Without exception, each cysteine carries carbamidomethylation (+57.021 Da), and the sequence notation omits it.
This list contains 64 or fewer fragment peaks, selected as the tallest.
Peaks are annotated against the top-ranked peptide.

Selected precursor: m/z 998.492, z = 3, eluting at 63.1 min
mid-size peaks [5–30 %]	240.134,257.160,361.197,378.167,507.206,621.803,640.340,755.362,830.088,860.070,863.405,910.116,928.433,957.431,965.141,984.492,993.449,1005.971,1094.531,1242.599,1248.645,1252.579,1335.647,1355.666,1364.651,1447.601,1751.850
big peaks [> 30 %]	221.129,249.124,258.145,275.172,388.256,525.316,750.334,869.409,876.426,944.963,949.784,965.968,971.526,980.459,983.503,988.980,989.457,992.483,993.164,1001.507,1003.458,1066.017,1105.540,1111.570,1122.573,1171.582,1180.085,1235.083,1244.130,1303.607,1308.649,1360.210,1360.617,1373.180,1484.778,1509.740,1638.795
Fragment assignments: y2 +QK = 275.172 | y3 +I = 388.256 | y4 +H = 525.316 | y5 +D = 640.340 | y8 +ETL = 983.503 | y9 +Q = 1111.570 | y10 +H = 1248.645 | y11 +S = 1335.647 | y13 +SS = 1509.740 | y13 2+ = 755.362 | y14 +E = 1638.795 | y15 +L = 1751.850 | y15 2+ = 876.426 | y16 2+ +H = 944.963 | y17 2+ +L = 1001.507 | y18 2+ +E = 1066.017 | y19 2+ +I = 1122.573 | y20 2+ +D = 1180.085 | y21 2+ +K = 1244.130 | y22 2+ +E = 1308.649 | y23 2+ +E = 1373.180 | b2 +TF = 249.124 | b3 +E = 378.167 | b4 +E = 507.206 | b6 +KD = 750.334 | b7 +I = 863.405 | b9 +EL = 1105.540 | b10 +H = 1242.599 | b10 2+ = 621.803 | b11 +L = 1355.666 | b17 2+ = 1005.971 | b21 2+ = 1235.083 | b22 2+ +H = 1303.607 | y2-H2O = 257.160 | y2-NH3 = 258.145 | y9-NH3 = 1094.531 | y20-NH3 2+ = 1171.582 | y23-NH3 2+ = 1364.651 | a2 = 221.129 | p-H2O 3+ = 992.483
Suggested sequence: TFEEKDIELHLESSSHQETLDHIQK
Match confidence: very strong
Mods: none
Theoretical neutral mass: 2992.4414 Da
Matched intensity: 67%
Bond coverage: 19 of 24
Source protein: DBIRD complex subunit ZNF326 (ZNF326, Q5BKZ1)
Residues: 321-345
Organism: Homo sapiens
Precursor neutral mass: 2992.454 Da

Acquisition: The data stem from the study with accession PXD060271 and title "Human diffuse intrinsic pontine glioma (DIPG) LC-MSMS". Organism: Homo sapiens. Digestion protease: trypsin. The peptide ions were fragmented by HCD; the mass spectrometer was Q Exactive HF.